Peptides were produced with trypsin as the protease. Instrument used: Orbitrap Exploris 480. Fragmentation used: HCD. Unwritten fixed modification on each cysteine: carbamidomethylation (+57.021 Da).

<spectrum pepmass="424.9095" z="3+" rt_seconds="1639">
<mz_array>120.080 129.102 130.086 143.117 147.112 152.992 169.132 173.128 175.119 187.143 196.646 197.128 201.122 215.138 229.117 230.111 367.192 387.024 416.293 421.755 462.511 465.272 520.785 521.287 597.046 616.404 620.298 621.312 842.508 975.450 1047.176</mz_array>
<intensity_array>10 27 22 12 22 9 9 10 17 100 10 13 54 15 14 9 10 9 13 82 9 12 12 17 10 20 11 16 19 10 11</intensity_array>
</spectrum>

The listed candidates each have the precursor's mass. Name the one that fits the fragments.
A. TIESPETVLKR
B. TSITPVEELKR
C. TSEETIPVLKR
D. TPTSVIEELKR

A fits best. The b and y ions that match come to 7 for A, 2 for B, 2 for C and 2 for D.

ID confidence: near certain
Assigned peaks: [(173.128, "internal TV-CO"), (175.119, "y1"), (187.143, "a2"), (197.128, "b2-H2O"), (201.122, "internal TV"), (215.138, "b2"), (416.293, "y3"), (421.755, "y7²⁺"), (465.272, "y8²⁺"), (520.785, "y9-H2O²⁺"), (521.287, "y9-NH3²⁺"), (616.404, "y5"), (842.508, "y7")]